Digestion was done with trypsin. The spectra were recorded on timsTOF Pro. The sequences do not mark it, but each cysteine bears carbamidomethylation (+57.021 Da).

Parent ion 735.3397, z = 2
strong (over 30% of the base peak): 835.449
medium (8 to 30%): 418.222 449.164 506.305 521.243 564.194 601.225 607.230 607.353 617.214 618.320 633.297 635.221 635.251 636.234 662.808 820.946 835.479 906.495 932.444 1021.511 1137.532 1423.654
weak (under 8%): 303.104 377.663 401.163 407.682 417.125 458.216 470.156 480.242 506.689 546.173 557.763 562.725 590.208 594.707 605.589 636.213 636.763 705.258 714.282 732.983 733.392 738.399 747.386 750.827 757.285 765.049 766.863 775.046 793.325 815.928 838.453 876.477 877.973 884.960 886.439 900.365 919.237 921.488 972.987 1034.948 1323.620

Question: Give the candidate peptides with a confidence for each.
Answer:
#1 FGEDDAPMTAFIR - secure, 99%

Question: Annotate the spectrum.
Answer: internal GEDD at 417.125, y7²⁺ at 418.222, b4 at 449.164, y4 at 506.305, b5-H2O at 546.173, b5 at 564.194, y5 at 607.353, b6-H2O at 617.214, y11²⁺ at 633.297, b6 at 635.221, b7-H2O at 714.282, y6 at 738.399, y7 at 835.449, y8 at 906.495, y9 at 1021.511

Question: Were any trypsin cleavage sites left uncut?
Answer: Missed sites: 0.

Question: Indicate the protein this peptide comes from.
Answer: 30S ribosomal protein S1 (CCNA_03702, A0A0H3CCW5), residues 478 to 490.

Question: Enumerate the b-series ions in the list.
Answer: b4, b5 and b6.